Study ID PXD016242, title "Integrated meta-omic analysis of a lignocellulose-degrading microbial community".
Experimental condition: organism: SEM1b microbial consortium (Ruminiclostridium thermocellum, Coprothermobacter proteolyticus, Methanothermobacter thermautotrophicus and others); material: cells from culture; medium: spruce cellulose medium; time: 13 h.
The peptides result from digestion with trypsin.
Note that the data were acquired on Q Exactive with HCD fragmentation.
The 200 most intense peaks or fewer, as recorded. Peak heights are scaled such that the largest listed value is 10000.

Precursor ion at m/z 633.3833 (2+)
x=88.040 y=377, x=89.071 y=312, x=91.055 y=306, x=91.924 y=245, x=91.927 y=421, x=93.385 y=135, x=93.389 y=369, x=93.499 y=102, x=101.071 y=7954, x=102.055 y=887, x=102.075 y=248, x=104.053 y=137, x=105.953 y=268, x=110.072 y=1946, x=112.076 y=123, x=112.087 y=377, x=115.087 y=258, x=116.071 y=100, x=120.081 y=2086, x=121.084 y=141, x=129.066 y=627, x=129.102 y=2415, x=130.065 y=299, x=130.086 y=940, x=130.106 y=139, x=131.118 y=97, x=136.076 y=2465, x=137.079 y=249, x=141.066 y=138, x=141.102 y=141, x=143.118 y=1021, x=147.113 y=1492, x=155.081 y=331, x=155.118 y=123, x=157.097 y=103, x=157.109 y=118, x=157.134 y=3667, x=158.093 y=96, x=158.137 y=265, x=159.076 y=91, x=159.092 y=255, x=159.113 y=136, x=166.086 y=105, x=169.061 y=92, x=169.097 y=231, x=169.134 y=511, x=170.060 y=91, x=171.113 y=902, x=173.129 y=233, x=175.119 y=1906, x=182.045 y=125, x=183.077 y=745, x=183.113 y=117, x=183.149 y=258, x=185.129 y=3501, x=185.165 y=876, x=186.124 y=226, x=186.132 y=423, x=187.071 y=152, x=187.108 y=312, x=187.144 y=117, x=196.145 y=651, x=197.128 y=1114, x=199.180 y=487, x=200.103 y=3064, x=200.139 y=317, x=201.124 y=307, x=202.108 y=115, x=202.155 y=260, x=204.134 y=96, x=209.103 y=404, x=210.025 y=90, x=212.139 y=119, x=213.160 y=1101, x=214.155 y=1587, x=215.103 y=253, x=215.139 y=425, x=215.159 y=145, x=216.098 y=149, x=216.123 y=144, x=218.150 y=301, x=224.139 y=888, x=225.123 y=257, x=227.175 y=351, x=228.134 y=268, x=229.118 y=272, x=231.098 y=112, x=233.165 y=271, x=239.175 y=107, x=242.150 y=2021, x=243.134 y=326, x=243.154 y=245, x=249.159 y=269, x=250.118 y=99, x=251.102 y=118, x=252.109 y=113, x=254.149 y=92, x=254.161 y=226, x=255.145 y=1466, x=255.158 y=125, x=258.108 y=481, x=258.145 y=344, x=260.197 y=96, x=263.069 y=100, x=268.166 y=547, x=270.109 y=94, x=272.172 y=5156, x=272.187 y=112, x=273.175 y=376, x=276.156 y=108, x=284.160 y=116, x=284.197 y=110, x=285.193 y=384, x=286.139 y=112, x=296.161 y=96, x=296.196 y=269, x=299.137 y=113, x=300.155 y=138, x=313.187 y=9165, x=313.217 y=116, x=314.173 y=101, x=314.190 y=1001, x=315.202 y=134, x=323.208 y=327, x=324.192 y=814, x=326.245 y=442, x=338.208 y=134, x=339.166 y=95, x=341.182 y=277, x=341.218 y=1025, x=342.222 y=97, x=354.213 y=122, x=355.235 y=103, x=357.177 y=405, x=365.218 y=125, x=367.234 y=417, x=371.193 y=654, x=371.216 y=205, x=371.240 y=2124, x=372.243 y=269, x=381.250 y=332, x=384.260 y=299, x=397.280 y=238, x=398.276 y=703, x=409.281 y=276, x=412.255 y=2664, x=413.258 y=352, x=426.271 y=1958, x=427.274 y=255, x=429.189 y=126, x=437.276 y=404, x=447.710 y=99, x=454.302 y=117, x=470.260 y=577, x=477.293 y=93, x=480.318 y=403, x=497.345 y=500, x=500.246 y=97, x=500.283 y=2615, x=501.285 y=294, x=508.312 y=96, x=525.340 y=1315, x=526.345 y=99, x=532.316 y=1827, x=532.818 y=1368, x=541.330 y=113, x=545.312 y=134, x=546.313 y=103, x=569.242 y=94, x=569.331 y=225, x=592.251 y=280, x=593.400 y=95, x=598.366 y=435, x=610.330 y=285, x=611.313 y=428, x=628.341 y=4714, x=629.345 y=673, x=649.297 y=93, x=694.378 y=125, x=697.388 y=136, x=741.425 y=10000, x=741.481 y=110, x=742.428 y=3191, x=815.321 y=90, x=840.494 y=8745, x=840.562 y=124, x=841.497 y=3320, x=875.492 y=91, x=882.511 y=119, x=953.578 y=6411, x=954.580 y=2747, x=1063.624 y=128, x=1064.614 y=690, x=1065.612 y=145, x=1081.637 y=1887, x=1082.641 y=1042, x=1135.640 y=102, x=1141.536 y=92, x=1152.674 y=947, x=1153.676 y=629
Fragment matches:
175.12,y1 +R
272.17,y2 +P
371.24,y3 +V
500.28,y4 +E
628.34,y5 +Q
741.43,y6 +L
371.22,y6^2+
840.49,y7 +V
953.58,y8 +L
477.29,y8^2+
1081.64,y9 +Q
1152.67,y10 +A
185.13,b2 +IA
313.19,b3 +Q
426.27,b4 +L
525.34,b5 +V
157.11,y1-H2O
158.09,y1-NH3
254.16,y2-H2O
255.15,y2-NH3
354.21,y3-NH3
610.33,y5-H2O
611.31,y5-NH3
1063.62,y9-H2O
1064.61,y9-NH3
532.32,y9-H2O^2+
1135.64,y10-NH3
296.16,b3-NH3
508.31,b5-NH3
157.13,a2
285.19,a3
398.28,a4
497.35,a5
169.13,VP-CO internal
185.17,LV-CO internal
197.13,VP internal
200.10,AQ internal
201.12,EV-CO internal
213.16,LV internal
214.16,QL-CO internal
229.12,EV internal
242.15,QL internal
258.11,QE internal
326.25,LVL internal
339.17,QEV-H2O internal
341.22,QLV internal
357.18,QEV internal
371.19,LQE internal
412.26,AQLV internal
454.30,QLVL internal
470.26,VLQE internal
101.07,immonium Q
102.06,immonium E
112.09,immonium R-NH3
102.08,immonium Q iso1
158.14,a2 iso1
186.13,b2 iso1
215.16,QL-CO internal iso1
243.15,QL internal iso1
273.18,y2 iso1
314.19,b3 iso1
342.22,QLV internal iso1
372.24,y3 iso1
413.26,AQLV internal iso1
427.27,b4 iso1
501.29,y4 iso1
526.35,b5 iso1
532.82,y9-H2O^2+ iso1
629.35,y5 iso1
742.43,y6 iso1
841.50,y7 iso1
954.58,y8 iso1
1065.61,y9-NH3 iso1
1082.64,y9 iso1
1153.68,y10 iso1
Peptide candidates:
* IAQLVLQEVPR [99%]
PTMs: none
Monoisotopic mass: 1264.7503 Da
Precursor mass error: +1.4 ppm
Backbone bonds with an ion: 10 of 10
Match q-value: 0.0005
Protein: dUTP diphosphatase (dut, L7VST0)
Position in protein: 129-139
Protein's organism: Thermoclostridium stercorarium
Measured neutral mass: 1264.752 Da
Residues the ladder does not order: none